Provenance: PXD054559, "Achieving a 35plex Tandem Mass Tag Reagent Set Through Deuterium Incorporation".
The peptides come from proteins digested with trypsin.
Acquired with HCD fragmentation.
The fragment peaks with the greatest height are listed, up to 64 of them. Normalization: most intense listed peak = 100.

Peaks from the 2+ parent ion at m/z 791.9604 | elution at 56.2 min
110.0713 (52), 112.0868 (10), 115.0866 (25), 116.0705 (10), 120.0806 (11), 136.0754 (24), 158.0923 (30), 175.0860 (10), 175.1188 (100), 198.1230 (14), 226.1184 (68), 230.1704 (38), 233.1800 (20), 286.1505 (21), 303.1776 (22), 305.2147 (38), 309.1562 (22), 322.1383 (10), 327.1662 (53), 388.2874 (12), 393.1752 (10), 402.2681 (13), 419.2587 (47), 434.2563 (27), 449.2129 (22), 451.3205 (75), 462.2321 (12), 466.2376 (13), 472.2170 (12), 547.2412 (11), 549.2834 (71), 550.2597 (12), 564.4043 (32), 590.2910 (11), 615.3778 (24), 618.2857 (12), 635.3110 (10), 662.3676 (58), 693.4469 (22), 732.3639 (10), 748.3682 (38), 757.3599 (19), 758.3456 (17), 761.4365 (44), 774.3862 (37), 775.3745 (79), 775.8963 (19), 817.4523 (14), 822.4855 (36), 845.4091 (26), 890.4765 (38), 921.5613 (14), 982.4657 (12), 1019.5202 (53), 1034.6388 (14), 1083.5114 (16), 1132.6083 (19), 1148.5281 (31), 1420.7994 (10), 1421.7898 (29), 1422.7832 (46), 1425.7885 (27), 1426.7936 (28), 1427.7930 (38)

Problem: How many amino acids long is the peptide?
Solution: Residues: 8.

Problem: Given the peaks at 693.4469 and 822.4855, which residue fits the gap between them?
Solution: Between the peaks lies a gap of 129.0386, matching glutamate (E), for which the residue mass is 129.0426.

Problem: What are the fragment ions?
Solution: 305.2147 [tag ion], 434.2563 [b1], 451.3205 [y1], 549.2834 [b2], 564.4043 [y2], 662.3676 [b3], 693.4469 [y3], 761.4365 [b4], 822.4855 [y4], 890.4765 [b5], 921.5613 [y5], 1019.5202 [b6], 1034.6388 [y6], 1132.6083 [b7]

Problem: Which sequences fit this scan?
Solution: [TMTpro]-EDLVEEIK[TMTpro] [99%]